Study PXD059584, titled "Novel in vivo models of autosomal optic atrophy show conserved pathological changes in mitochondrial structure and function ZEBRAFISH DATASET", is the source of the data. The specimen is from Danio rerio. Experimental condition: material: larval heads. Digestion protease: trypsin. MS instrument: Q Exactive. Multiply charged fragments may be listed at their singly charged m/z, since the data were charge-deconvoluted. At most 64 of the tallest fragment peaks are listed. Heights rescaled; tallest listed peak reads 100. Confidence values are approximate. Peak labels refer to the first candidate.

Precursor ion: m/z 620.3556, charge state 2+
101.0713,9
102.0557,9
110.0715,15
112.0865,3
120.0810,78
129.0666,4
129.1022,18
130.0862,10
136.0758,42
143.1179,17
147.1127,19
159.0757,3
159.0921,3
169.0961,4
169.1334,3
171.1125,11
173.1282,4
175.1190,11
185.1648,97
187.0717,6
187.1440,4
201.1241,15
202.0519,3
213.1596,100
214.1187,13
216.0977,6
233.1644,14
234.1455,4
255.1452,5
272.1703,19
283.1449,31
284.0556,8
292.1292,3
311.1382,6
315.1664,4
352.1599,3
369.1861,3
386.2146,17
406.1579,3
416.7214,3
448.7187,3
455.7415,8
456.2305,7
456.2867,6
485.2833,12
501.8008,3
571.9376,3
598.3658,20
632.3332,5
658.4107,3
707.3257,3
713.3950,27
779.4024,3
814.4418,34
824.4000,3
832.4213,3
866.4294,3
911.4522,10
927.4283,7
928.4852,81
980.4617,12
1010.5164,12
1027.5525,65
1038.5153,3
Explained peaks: 175.12 (y1), 272.17 (y2), 386.21 (y3), 485.28 (y4), 598.37 (y5), 713.40 (y6), 814.44 (y7), 928.49 (y8), 1027.55 (y9), 213.16 (b2), 255.15 (y2-NH3), 369.19 (y3-NH3), 911.45 (y8-NH3), 455.74 (y8-H2O^2), 456.23 (y8-NH3^2), 185.16 (a2), 214.12 (int VN), 216.10 (int NT), 315.17 (int VNT), 112.09 (imm R-NH3)
Sequence: VLVNTDLVNPR
P(correct): 99%
PTMs: none | Molecular formula: C54H94N16O17 | Monoisotopic mass: 1238.6983 Da | Explained intensity: 56% | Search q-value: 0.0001 | Residues whose order the peaks leave open: V1-L2